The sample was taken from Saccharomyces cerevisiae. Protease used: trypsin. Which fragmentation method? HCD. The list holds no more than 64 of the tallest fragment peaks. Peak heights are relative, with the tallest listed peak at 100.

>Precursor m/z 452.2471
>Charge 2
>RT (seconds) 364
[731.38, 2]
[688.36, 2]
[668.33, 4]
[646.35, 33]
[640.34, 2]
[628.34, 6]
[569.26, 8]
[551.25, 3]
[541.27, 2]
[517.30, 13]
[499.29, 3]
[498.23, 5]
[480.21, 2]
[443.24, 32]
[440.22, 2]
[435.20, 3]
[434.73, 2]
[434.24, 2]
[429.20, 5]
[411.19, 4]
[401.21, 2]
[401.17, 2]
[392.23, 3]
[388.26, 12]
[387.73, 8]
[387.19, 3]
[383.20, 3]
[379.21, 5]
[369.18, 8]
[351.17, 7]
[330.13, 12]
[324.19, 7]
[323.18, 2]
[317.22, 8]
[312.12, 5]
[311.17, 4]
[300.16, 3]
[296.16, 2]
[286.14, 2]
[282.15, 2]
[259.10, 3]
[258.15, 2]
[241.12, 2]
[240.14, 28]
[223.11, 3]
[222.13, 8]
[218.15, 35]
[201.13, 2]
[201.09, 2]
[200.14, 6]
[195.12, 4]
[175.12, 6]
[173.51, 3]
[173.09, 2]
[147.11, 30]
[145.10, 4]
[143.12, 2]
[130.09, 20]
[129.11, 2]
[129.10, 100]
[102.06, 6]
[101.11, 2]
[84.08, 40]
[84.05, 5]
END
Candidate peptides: {"EKEEAVAK": "99%"}
Modified residues: none | Precursor mass error: +9.7 ppm | Explained intensity: 84% | Bond coverage: 7 of 7 | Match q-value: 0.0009 | Neutral mass: 902.480 Da | Cleavage: one end was not made by the enzyme | Order not fixed by the main ion series: none
Peak labels: y_1 at 147.11, y_2 at 218.15, y_3 at 317.22, y_4 at 388.26, y_5 at 517.30, y_6 at 646.35, y_7++ at 387.73, b_2 at 258.15, b_3 at 387.19, y_1-H2O at 129.10, y_1-NH3 at 130.09, y_2-H2O at 200.14, y_2-NH3 at 201.13, y_5-H2O at 499.29, y_6-H2O at 628.34, y_7-NH3++ at 379.21, b_2-H2O at 240.14, b_2-NH3 at 241.12, b_3-H2O at 369.18, b_4-H2O at 498.23, b_5-H2O at 569.26, b_6-H2O at 668.33, a_1 at 102.06, p-H2O++ at 443.24, internal EA-CO at 173.09, internal EA at 201.09, internal EE at 259.10, internal EAV-H2O at 282.15, internal EAV at 300.16, internal EEA-H2O at 312.12, internal EEA at 330.13, internal EEAV at 429.20, Imm-E-H2O at 84.05, Imm-K-NH3 at 84.08, Imm-K at 101.11